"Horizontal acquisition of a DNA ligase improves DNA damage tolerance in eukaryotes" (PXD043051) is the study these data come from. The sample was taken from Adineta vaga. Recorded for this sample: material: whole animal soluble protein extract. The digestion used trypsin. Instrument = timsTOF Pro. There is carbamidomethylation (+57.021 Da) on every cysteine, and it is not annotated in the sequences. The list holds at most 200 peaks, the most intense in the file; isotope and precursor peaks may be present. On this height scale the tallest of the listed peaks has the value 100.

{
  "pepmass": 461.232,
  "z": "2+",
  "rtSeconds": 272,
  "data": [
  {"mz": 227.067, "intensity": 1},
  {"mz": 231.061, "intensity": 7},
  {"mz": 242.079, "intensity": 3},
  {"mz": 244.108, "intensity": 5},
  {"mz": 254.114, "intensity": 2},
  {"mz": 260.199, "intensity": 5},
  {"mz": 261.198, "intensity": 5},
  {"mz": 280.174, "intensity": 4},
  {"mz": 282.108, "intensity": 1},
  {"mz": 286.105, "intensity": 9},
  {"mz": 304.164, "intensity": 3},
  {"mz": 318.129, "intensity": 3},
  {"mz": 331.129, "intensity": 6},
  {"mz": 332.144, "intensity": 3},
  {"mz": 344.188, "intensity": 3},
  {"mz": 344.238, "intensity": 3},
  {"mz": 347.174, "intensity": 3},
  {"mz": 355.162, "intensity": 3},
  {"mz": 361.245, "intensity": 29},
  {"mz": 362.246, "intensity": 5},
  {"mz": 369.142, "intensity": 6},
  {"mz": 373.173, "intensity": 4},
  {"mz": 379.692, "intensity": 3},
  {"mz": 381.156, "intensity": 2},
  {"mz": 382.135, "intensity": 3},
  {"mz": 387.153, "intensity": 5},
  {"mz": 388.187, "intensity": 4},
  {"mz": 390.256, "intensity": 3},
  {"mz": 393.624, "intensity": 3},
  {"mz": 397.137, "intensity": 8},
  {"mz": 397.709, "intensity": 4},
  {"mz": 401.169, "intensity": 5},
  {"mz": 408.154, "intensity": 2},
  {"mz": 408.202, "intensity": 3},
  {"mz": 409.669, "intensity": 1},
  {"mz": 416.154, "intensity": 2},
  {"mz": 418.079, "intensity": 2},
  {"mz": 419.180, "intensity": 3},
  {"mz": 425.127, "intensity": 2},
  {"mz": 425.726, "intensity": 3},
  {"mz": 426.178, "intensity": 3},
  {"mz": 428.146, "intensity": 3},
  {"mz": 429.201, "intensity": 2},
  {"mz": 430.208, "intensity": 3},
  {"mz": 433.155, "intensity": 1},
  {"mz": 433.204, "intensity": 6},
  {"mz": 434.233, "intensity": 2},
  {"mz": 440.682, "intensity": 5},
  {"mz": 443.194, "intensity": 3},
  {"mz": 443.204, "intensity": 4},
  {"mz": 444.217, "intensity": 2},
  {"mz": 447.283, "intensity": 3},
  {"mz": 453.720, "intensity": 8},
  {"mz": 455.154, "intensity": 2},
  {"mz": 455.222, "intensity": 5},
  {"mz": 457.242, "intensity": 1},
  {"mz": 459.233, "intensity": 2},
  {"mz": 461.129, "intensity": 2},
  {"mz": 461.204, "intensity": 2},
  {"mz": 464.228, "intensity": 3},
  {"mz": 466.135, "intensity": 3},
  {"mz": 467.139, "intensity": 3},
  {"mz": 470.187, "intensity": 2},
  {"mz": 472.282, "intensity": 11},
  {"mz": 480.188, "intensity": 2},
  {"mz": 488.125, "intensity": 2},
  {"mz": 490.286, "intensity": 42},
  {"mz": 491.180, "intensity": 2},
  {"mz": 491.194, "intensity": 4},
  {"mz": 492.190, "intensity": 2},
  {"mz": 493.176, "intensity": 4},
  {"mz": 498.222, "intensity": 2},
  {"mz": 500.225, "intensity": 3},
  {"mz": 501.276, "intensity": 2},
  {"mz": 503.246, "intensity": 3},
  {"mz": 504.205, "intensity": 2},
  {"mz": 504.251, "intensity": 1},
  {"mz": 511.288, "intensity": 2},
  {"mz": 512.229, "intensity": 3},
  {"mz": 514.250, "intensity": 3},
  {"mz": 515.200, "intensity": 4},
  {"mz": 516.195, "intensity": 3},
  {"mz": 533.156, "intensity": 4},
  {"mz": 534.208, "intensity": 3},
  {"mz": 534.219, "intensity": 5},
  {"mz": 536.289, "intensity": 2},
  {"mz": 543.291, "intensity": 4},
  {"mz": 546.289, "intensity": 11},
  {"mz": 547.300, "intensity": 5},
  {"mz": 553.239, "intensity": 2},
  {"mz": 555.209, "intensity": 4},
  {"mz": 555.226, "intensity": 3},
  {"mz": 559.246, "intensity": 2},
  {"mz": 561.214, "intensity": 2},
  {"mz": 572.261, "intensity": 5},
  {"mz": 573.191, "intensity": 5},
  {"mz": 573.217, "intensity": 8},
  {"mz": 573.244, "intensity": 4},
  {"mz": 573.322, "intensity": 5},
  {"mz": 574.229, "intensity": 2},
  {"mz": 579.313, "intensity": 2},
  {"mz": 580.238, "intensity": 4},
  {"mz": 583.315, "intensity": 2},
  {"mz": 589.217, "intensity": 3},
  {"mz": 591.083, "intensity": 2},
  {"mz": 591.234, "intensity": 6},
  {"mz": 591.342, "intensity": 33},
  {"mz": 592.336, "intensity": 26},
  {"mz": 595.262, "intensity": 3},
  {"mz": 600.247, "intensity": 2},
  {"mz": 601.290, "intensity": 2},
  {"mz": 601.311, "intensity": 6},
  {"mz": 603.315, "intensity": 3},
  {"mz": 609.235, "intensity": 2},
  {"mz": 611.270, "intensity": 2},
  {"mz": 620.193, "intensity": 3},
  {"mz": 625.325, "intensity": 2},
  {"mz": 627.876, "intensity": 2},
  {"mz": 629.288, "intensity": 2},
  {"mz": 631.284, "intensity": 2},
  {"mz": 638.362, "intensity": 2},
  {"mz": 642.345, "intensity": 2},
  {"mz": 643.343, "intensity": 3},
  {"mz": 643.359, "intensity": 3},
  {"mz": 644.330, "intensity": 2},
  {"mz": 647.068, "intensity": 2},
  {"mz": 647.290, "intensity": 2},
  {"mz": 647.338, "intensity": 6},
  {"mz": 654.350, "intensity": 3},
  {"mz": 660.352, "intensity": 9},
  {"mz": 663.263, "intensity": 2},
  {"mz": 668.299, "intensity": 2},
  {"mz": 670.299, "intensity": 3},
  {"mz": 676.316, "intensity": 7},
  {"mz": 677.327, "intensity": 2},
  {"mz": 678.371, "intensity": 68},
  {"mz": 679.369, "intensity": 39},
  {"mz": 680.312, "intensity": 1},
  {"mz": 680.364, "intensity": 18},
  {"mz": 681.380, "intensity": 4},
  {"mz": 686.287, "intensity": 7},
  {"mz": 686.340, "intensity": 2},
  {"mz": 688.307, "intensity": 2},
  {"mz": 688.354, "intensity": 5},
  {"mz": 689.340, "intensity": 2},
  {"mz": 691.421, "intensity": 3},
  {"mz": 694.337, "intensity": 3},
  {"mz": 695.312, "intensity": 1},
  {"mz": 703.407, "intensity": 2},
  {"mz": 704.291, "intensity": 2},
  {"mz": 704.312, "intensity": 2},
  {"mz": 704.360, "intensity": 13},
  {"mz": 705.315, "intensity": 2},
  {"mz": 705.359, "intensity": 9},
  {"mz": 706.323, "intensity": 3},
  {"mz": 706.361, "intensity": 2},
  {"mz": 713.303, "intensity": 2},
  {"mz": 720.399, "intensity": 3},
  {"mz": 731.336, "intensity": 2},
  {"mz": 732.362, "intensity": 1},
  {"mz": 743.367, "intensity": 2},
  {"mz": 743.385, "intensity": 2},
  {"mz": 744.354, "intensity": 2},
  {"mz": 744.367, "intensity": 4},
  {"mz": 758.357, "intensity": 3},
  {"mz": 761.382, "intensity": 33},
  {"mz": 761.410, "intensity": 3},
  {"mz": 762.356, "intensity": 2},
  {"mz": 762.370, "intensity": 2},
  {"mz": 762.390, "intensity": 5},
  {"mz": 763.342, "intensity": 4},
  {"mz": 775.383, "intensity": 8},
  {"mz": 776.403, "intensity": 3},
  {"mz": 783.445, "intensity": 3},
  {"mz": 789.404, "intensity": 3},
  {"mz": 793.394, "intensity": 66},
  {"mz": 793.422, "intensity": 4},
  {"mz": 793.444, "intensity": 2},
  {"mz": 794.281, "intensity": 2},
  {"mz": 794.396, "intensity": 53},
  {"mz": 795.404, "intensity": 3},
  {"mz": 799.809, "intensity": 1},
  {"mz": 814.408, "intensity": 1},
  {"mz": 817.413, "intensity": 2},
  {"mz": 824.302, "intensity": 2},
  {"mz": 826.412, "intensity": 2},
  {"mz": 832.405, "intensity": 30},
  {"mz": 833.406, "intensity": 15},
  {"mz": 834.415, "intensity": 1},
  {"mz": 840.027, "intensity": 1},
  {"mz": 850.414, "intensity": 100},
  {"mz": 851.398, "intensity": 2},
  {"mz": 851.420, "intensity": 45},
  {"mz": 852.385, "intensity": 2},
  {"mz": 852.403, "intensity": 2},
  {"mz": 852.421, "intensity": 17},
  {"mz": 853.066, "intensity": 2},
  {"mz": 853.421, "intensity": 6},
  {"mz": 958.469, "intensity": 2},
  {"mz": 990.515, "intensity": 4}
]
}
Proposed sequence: AGDSTETLK (99%)
Mods: none
Formula: C37H64N10O17
Monoisotopic mass: 920.4451 Da
Cleavages seen: 7 of 8
Protein: Uncharacterized protein (EDS130_LOCUS35229, A0A815YZV0)
Location: 92-100
Measured neutral mass: 920.449 Da
Peak labels: y2 (260.199), int(STE) (318.129), b4 (331.129), int(TET) (332.144), y3 (361.245), y3 13C (362.246), int(STET) (419.180), int(DSTE) (433.155), y4-H2O (472.282), y4 (490.286), b6 (561.214), y5-H2O (573.322), y5 (591.342), y6-H2O (660.352), y6 (678.371), y6 13C (679.369), y7-H2O (775.383), y7 (793.394), y8-H2O (832.405), y8-H2O 13C (833.406), y8-H2O 13C2 (834.415), y8 (850.414), y8 13C (851.420), y8 13C2 (852.421), y8 13C3 (853.421)